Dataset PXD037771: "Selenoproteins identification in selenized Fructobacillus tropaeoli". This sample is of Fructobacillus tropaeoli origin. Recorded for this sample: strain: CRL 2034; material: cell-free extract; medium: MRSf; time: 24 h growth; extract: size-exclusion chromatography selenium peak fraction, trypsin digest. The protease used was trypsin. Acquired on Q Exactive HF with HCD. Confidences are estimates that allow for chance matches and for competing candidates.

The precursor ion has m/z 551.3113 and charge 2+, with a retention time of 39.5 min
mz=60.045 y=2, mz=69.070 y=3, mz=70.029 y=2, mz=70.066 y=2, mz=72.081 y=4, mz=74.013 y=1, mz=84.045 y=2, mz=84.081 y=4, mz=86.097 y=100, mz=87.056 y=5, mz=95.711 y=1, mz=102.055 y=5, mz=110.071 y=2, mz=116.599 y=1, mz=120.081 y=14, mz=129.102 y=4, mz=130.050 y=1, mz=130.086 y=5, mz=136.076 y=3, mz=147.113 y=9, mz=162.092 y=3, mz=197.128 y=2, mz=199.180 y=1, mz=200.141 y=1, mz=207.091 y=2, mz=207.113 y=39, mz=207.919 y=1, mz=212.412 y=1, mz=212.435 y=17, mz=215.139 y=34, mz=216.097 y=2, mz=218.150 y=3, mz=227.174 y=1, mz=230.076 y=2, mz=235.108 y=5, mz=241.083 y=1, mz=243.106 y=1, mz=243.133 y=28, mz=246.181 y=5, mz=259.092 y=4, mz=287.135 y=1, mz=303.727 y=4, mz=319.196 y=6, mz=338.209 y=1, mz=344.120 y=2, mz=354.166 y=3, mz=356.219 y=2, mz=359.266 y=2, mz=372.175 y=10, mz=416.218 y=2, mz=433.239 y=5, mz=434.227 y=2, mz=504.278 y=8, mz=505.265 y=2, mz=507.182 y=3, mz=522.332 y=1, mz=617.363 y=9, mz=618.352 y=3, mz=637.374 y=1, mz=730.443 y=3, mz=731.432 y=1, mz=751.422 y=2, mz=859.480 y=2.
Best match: IEELLANTAK
Estimated confidence: 99%
Elemental formula: C48H84N12O17 | Calculated mass: 1100.6077 Da | Precursor error: +0.3 ppm | Share of listed intensity explained: 65% | Backbone bonds with an ion: 8 of 9 | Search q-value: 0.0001 | Source protein: Enolase (eno, A0A3F3HFR4) | Protein's organism: Fructobacillus tropaeoli
What each peak is:
- immonium E-H2O, 84.045
- immonium K-NH3, 84.081
- immonium L/I, 86.097
- immonium N, 87.056
- immonium E, 102.055
- y1-H2O+, 129.102
- y1-NH3+, 130.086
- y1+, 147.113
- int(LL-CO), 199.180
- y2-H2O+, 200.141
- a2+, 215.139
- int(NT), 216.097
- y2+, 218.150
- int(LL), 227.174
- int(EE-H2O), 241.083
- b2+, 243.133
- int(EE), 259.092
- int(ANT), 287.135
- y3+, 319.196
- int(ELL-H2O), 338.209
- b3-H2O+, 354.166
- int(ELL), 356.219
- b3+, 372.175
- y4+, 433.239
- y5+, 504.278
- y6+, 617.363
- y7+, 730.443
- y8+, 859.480